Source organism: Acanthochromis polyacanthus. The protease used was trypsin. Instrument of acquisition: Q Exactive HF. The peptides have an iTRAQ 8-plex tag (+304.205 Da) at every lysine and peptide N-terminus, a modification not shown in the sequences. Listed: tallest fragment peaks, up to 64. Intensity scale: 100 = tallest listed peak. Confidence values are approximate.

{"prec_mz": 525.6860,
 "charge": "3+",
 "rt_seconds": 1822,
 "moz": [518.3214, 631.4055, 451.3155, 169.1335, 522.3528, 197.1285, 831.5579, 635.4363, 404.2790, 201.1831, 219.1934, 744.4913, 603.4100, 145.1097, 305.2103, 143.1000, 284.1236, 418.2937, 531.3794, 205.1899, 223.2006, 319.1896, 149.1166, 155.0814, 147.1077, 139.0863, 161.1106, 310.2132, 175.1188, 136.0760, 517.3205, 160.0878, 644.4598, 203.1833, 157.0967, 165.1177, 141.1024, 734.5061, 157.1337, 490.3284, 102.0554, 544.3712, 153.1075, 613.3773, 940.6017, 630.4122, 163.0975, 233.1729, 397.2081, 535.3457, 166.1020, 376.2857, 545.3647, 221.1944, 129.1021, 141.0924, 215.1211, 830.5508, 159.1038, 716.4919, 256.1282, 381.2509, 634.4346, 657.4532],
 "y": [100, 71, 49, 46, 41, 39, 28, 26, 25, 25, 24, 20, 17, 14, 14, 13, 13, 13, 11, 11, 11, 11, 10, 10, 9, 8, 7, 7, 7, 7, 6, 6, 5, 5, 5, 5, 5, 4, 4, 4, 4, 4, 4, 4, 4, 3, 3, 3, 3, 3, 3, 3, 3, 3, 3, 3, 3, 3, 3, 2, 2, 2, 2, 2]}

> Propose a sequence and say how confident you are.
VNIIPVIAK
Match confidence: 0.99
Runners-up: none

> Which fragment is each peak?
169.13 int. PV-CO, 197.13 int. PV, 305.21 whole tag, 310.21 int. IPV, 376.29 a1, 381.25 int. PVIA, 404.28 b1, 451.32 y1, 490.33 a2, 518.32 b2, 522.35 y2, 603.41 a3, 631.41 b3, 635.44 y3, 716.49 y4-H2O, 734.51 y4, 744.49 b4, 831.56 y5, 940.60 b6

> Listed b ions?
b1, b2, b3, b4 and b6.

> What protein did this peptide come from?
Septin (A0A3Q1EXV0), residues 177 to 185 (not unique: other genes encoding it, 4).

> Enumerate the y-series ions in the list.
y1, y2, y3, y4 and y5.

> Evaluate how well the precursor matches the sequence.
Computed m/z 525.6866, giving -1.2 ppm error.